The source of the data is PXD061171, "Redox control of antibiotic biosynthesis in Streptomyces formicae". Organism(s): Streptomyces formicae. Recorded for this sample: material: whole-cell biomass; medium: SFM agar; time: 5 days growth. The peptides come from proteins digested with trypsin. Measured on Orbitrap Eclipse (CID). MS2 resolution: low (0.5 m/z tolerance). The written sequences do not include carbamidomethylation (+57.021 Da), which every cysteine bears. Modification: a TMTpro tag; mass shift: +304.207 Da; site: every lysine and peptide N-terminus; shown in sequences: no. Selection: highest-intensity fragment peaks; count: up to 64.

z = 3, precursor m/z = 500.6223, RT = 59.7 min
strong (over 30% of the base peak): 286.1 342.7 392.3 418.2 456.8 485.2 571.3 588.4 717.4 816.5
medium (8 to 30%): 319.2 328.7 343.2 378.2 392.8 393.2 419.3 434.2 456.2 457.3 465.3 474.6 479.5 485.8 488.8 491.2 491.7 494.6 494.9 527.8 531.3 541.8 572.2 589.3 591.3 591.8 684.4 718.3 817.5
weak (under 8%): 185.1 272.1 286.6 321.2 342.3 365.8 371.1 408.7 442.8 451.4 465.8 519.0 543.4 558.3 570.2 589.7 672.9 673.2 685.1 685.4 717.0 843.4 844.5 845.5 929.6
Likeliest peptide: EHIVEGIVSGR (confidence 99%)
Molecular formula: C59[13C]7H111N17[15N]2O20
Calculated mass: 1498.8428 Da
Precursor error: +1.5 ppm
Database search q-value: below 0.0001
Measured neutral mass: 1498.845 Da
Residues whose order the peaks leave open: S9-R11
Ion assignments:
286.1  b2(2+)
319.2  y3
342.7  b3(2+)
392.3  b4(2+)
408.7  y8(2+)
418.2  y4
419.3  y4 M+1
434.2  b1
456.8  b5(2+)
465.3  y9(2+)
485.2  b6(2+)
494.6  precursor-H2O(3+)
531.3  y5
541.8  b7(2+)
543.4  a2
571.3  b2
572.2  b2 M+1
588.4  y6
589.3  y6 M+1
591.3  b8(2+)
684.4  b3
717.4  y7
718.3  y7 M+1
816.5  y8
817.5  y8 M+1
929.6  y9